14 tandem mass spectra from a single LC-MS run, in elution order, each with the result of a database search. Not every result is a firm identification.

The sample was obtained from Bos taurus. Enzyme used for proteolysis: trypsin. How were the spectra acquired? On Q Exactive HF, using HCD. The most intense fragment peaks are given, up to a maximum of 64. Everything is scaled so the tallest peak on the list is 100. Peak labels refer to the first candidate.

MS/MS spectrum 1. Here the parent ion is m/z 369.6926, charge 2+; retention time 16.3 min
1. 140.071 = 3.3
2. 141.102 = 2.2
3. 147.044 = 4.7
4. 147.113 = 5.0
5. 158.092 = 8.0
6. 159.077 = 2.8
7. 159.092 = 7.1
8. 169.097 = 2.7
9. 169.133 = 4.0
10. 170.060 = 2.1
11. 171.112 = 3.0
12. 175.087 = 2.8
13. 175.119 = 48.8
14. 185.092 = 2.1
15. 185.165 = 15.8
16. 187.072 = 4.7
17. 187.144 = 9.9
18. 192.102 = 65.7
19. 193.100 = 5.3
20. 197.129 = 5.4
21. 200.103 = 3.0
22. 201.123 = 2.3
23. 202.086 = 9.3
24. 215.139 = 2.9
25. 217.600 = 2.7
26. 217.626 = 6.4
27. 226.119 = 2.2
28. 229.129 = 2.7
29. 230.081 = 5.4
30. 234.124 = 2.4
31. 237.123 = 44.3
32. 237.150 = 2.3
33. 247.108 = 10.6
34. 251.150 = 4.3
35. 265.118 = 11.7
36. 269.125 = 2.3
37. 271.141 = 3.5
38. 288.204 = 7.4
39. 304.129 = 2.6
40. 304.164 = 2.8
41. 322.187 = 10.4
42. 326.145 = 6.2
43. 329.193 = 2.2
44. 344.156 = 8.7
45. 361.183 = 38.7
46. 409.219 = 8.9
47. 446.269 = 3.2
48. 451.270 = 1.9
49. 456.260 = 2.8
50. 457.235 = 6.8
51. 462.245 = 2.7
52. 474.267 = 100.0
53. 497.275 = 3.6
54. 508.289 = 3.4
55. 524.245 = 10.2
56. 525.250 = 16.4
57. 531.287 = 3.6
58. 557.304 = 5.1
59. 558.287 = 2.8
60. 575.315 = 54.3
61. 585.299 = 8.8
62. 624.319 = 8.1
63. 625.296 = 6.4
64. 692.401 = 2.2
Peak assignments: no assignments
Candidate: no peptide assigned

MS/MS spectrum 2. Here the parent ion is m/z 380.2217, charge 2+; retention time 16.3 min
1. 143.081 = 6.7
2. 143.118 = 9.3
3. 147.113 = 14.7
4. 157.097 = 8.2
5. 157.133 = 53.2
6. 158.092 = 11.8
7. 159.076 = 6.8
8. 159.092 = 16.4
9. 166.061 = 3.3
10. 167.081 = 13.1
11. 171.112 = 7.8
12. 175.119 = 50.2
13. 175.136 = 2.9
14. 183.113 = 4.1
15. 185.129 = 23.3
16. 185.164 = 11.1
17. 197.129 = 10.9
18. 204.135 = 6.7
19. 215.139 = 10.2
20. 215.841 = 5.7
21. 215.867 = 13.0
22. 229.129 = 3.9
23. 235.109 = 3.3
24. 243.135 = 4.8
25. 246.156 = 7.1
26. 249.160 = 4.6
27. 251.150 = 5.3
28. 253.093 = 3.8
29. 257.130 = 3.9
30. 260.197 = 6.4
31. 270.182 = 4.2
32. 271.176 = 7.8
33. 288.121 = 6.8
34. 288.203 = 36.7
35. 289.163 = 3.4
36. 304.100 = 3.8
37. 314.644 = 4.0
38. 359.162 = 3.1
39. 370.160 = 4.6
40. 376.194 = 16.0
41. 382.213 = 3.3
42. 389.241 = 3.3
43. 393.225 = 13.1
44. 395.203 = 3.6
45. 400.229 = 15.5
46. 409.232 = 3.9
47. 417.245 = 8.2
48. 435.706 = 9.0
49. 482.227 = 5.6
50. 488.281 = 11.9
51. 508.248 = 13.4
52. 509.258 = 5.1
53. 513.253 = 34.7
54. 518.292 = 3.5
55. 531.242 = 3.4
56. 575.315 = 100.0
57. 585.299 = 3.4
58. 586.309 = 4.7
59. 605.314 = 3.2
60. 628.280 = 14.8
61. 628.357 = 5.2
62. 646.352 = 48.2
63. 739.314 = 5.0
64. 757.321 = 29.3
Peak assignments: y1 (175.12), y2 (288.20), y3 (417.25), y4 (488.28), y5 (575.32), y6 (646.35), b2 (185.13), y1-NH3 (158.09), y2-NH3 (271.18), a2 (157.13), AS internal (159.08), EL-CO internal (215.14), EL internal (243.14), SAE internal (288.12)
Candidate: LASAELR [95%]
Modified residues: none; Matched intensity: 49%; Source protein: Basal cell adhesion molecule (BCAM, Q9MZ08); Species: Bos taurus

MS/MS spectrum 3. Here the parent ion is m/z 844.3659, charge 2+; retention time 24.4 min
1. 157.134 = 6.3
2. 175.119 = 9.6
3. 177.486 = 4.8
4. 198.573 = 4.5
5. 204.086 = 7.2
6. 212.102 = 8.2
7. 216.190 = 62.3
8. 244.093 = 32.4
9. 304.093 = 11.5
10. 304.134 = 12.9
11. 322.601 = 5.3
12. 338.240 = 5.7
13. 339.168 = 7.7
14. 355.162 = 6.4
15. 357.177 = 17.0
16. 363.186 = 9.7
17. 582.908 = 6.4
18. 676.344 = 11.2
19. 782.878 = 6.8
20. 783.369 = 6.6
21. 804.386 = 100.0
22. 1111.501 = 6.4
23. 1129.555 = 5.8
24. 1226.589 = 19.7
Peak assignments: no assignments
Candidate: not identified

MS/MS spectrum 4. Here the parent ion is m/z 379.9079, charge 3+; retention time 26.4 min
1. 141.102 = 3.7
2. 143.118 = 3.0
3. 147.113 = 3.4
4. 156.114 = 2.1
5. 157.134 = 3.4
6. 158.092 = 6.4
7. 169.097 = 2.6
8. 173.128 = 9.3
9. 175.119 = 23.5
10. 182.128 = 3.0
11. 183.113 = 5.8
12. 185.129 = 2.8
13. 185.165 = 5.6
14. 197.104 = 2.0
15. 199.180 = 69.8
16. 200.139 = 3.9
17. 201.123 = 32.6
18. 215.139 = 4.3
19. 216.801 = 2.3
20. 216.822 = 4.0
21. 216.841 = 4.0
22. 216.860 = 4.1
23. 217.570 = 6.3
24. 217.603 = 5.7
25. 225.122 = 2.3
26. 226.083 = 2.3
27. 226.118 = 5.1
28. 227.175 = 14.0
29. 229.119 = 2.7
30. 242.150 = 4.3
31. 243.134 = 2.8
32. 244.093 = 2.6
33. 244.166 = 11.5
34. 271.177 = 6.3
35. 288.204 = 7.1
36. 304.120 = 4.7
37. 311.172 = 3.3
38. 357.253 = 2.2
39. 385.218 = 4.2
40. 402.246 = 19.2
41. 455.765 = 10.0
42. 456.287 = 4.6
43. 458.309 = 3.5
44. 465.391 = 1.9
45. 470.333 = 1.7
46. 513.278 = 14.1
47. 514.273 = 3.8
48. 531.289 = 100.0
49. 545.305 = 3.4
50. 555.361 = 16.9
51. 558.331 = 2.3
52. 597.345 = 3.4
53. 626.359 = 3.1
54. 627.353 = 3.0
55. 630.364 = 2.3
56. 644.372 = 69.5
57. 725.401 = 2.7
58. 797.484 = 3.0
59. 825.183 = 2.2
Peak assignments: y1 (175.12), y2 (288.20), y4 (458.31), y5 (555.36), b2 (242.15), y1-NH3 (158.09), y2-NH3 (271.18), b2-NH3 (225.12)
Candidate: IQVNKPAVLR [90%]
Modified residues: none; Matched intensity: 13%; Source protein: Deoxyribose-phosphate aldolase (DERA, Q3T0V9); Species: Bos taurus

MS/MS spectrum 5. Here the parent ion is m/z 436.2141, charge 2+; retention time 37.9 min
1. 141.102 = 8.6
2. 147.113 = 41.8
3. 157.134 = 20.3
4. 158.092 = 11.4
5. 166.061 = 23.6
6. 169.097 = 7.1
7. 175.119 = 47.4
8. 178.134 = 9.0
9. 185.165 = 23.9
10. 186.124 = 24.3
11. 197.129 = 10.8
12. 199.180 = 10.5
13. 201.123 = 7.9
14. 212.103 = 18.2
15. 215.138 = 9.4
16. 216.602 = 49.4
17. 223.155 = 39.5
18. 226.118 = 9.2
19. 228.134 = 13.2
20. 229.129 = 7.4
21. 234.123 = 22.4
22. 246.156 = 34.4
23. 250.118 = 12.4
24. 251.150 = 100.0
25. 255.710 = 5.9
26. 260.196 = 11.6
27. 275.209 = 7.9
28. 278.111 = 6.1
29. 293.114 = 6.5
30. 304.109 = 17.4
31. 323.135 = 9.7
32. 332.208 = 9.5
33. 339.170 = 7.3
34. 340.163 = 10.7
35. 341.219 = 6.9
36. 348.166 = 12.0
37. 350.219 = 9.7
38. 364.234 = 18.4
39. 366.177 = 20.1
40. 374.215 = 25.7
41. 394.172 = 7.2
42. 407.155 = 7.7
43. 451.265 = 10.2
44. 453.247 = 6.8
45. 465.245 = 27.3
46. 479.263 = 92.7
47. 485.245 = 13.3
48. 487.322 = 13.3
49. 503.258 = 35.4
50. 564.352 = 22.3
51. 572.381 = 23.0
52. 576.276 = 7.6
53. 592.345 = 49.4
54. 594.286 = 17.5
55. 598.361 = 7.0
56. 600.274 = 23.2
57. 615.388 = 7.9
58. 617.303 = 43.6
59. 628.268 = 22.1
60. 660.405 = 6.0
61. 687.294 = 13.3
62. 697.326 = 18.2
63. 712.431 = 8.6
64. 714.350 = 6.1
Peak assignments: no assignments
Candidate: no reliable match

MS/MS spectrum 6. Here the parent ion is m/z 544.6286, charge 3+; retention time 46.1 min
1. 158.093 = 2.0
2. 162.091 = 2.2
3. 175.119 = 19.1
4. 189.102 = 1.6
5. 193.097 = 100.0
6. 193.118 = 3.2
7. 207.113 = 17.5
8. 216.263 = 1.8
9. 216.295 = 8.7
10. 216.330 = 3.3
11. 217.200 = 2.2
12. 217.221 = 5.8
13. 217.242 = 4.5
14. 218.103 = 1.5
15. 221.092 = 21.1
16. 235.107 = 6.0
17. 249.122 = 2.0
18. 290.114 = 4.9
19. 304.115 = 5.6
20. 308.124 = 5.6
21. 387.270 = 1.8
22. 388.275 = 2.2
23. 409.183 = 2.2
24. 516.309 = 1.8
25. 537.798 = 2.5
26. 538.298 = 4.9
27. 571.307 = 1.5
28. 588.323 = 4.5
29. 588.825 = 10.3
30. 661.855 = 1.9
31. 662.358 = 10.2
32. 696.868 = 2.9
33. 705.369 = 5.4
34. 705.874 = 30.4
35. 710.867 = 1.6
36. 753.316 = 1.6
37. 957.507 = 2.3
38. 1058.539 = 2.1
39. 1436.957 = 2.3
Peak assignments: no assignments
Candidate: no reliable match

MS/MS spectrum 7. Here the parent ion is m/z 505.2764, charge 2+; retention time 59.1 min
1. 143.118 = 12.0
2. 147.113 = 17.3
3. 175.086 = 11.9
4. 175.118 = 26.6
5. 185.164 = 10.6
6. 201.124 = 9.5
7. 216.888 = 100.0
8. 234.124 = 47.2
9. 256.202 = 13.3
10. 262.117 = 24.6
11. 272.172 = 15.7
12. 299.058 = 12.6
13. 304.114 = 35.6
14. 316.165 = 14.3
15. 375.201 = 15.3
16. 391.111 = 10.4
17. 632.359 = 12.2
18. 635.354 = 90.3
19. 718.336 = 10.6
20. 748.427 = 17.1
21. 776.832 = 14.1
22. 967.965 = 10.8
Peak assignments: y1 (175.12), y5 (635.35), y6 (748.43), b2 (262.12), b3 (375.20), a2 (234.12), SL internal (201.12)
Candidate: NFLPYSLR [55%]; or other [45%]

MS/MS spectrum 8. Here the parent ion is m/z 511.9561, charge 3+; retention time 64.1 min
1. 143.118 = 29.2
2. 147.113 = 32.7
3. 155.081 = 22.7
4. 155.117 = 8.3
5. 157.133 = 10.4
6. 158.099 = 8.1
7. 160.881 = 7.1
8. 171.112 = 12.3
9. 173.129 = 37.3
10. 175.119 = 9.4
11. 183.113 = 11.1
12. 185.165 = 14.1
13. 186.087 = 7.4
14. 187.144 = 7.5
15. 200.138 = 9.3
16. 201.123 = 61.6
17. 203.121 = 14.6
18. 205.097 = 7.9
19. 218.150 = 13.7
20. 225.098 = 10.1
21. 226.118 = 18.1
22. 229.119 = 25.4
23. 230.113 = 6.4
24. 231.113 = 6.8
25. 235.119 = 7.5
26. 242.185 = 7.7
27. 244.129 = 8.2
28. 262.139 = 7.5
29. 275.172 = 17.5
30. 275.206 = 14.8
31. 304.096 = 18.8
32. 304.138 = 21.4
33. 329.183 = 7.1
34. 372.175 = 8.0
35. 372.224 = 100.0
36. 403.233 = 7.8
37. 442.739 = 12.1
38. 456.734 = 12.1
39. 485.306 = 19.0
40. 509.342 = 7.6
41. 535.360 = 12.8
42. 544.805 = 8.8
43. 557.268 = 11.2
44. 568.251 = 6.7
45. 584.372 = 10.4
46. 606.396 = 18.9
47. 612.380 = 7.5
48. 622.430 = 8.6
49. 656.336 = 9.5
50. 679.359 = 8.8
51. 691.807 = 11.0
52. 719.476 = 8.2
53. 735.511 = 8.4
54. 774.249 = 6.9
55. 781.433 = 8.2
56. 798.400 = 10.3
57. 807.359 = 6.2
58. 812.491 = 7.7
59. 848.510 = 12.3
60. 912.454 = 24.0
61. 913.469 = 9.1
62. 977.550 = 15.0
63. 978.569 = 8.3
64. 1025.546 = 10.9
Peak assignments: y1 (147.11), y2 (275.21), y4 (535.36), y5 (606.40), y6 (719.48), y7 (848.51), y8 (977.55), b2 (229.12), y9-NH3^2 (544.81), a2 (201.12), SLQ internal (329.18), EEI internal (372.18)
Candidate: VESLQEEIAFLKK [90%]
Modified residues: none; Matched intensity: 25%; Source protein: Vimentin (VIM, P48616); Species: Bos taurus

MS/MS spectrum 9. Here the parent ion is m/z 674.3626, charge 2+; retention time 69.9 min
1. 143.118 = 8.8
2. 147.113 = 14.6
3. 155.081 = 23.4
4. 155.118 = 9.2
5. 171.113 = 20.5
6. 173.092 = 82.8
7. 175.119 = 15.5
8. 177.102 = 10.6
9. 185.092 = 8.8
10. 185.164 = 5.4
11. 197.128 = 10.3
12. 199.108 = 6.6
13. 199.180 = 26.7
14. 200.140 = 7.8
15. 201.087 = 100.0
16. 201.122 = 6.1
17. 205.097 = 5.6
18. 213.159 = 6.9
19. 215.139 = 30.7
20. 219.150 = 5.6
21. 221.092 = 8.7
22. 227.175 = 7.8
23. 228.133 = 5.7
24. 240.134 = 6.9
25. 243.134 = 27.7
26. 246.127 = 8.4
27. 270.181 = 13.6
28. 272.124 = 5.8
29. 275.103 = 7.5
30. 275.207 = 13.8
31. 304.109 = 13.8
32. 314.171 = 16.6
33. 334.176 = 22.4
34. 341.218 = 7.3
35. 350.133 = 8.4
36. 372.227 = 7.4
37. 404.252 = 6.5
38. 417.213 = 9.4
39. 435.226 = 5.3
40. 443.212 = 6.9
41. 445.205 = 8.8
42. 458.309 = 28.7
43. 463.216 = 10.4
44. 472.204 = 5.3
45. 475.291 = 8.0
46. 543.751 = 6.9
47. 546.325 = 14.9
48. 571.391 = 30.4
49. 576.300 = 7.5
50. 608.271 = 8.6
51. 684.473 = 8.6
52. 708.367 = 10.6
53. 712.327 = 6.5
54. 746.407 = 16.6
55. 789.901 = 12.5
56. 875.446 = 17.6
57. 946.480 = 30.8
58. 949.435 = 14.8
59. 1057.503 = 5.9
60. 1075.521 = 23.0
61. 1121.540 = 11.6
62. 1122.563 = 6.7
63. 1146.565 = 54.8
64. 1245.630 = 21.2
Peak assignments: no assignments
Candidate: none found
Part of the spectrum fits: AELEYGLVAEAEAEAAEKK (3+, m/z 674.34): y1 (147.11), b2 (201.09), y2 (275.21), b3 (314.17), y3 (404.25), b4 (443.21), y4 (475.29), y5 (546.33), y7 (746.41), b8 (875.45), y9 (946.48), y10 (1075.52), b11 (1146.57), y12 (1245.63)

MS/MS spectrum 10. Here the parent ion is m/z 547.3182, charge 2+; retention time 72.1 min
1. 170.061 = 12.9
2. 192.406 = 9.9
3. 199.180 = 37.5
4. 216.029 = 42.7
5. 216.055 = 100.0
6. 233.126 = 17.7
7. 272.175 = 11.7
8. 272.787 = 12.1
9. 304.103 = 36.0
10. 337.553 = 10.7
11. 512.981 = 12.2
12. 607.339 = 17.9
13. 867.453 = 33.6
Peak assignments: y5 (607.34), y7 (867.45), a2 (199.18)
Candidate: IIPYFEALK [70%]; or other [30%]

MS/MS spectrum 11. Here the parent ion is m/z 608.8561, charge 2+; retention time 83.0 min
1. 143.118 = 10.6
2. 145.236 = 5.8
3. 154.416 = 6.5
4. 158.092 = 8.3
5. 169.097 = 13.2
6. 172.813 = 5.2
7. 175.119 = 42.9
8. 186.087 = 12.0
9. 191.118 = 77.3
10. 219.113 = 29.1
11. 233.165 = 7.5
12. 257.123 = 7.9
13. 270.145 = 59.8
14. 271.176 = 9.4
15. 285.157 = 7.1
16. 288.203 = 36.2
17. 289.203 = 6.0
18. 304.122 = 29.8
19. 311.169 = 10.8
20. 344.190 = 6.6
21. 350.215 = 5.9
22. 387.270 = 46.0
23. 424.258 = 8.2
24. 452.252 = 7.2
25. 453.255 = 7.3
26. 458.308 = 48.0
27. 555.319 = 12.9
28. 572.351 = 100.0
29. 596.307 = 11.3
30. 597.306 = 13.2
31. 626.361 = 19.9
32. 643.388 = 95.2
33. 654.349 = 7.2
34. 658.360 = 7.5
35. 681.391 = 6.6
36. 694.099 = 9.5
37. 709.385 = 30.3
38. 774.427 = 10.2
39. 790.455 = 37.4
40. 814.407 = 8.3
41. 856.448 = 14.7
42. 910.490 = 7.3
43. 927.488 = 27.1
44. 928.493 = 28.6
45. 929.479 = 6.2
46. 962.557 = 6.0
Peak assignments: no assignments
Candidate: no confident match

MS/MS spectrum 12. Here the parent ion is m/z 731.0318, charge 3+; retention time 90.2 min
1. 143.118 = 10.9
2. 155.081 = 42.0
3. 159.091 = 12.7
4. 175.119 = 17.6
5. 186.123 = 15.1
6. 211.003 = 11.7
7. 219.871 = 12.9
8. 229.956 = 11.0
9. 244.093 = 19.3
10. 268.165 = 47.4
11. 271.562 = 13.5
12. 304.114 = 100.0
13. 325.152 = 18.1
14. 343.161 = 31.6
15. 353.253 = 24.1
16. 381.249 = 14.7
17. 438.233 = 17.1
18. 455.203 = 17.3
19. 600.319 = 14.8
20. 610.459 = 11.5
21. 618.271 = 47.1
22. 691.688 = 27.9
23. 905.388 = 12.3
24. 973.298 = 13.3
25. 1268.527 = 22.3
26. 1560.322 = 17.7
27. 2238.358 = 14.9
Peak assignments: no assignments
Candidate: no reliable match

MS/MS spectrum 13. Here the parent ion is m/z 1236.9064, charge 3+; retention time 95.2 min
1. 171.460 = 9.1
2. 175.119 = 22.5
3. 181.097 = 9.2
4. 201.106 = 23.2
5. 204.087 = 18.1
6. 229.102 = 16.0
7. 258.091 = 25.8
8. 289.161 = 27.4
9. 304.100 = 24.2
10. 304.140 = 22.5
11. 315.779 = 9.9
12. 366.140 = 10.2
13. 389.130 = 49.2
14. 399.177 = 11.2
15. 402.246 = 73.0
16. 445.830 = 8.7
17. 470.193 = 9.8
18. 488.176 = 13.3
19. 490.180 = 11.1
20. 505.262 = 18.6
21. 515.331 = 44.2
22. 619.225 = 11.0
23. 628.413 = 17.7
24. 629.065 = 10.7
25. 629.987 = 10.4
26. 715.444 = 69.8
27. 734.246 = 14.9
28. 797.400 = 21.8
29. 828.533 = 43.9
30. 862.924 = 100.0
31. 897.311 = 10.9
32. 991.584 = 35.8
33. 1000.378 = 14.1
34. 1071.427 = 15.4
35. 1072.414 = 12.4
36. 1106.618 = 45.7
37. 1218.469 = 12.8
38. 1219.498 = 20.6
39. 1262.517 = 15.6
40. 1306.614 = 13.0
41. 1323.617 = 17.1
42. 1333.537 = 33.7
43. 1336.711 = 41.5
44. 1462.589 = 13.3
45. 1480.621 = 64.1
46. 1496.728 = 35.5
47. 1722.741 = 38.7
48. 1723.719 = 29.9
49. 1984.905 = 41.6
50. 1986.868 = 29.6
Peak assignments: no assignments
Candidate: none found

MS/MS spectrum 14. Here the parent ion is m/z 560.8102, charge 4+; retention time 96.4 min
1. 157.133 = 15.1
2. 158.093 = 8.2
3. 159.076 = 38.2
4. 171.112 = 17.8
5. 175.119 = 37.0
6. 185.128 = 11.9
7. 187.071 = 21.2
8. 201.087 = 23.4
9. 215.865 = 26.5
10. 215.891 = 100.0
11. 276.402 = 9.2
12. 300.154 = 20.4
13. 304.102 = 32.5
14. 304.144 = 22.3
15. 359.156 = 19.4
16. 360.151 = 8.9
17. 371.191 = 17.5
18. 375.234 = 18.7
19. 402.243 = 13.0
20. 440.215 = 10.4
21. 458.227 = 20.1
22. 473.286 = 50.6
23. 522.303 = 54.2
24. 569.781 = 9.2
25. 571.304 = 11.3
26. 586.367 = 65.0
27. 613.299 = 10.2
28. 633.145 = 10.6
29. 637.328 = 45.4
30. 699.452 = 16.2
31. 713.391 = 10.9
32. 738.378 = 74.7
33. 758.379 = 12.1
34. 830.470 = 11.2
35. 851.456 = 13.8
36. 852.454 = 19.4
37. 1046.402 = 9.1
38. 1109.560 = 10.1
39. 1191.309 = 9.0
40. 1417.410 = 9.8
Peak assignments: y1 (175.12), y3 (402.24), y4 (473.29), y5 (586.37), y6 (699.45), b6 (613.30), y1-NH3 (158.09), GIE internal (300.15), GIEA internal (371.19)
Candidate: RGVNADKVGIEAAEMLLANLR [90%]
Modified residues: none; Matched intensity: 25%; Source protein: RNA 3'-terminal phosphate cyclase (RTCA, Q2HJ88); Species: Bos taurus